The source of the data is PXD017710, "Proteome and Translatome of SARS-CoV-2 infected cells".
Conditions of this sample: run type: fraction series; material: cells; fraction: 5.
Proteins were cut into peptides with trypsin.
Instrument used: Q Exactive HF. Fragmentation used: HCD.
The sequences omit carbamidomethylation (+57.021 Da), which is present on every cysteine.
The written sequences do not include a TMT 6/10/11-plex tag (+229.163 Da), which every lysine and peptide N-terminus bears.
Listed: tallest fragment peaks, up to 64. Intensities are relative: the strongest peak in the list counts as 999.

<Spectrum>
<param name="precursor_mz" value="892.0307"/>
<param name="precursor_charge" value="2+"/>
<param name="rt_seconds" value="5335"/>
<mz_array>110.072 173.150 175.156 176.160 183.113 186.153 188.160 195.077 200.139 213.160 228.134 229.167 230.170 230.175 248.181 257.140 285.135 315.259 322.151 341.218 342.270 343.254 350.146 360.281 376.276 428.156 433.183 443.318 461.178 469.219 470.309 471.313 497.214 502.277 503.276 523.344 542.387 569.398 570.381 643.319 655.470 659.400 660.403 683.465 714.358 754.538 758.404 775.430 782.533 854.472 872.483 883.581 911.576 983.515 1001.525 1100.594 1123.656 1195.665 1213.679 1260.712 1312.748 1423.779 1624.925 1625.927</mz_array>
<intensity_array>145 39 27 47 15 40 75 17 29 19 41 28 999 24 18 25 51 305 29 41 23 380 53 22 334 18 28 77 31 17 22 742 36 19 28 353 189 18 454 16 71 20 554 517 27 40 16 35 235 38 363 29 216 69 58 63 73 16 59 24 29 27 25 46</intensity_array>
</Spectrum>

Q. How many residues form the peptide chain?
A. 11 residues long.

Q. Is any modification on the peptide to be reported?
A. Modifications to report: none.

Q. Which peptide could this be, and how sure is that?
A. IQVLVEPDHFK
ID confidence: secure
Also possible: nothing close

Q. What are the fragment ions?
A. y1 +K at 376.276; y2 +F at 523.344; y3 +H at 660.403; y4 +D at 775.430; y5 +P at 872.483; y6 +E at 1001.525; y7 +V at 1100.594; y8 +L at 1213.679; y9 +V at 1312.748; b1 +I at 343.254; b2 +Q at 471.313; b3 +V at 570.381; b4 +L at 683.465; b5 +V at 782.533; b6 +E at 911.576; b8 +PD at 1123.656; b9 +H at 1260.712; y4-NH3 at 758.404; y5-H2O at 854.472; y6-H2O at 983.515; y8-H2O at 1195.665; y10-NH3 at 1423.779; a1 at 315.259; a2 at 443.318; a3 at 542.387; a4 at 655.470; a5 at 754.538; a6 at 883.581; int QV-CO at 200.139; int VL at 213.160; int QV at 228.134; int HF-CO at 257.140; int HF at 285.135; int QVL at 341.218; int PDH at 350.146; int PDHF at 497.214; H immonium at 110.072; tag ion at 230.170

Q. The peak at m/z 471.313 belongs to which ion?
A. The peak at m/z 471.313 is assigned to b2, which represents the first 2 residues (IQ), charge 1+.

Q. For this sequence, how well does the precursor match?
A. Theoretical m/z 892.0296; mass error +1.3 ppm.

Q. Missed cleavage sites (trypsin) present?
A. The peptide contains none.

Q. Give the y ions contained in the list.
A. y1, y2, y3, y4, y5, y6, y7, y8 and y9.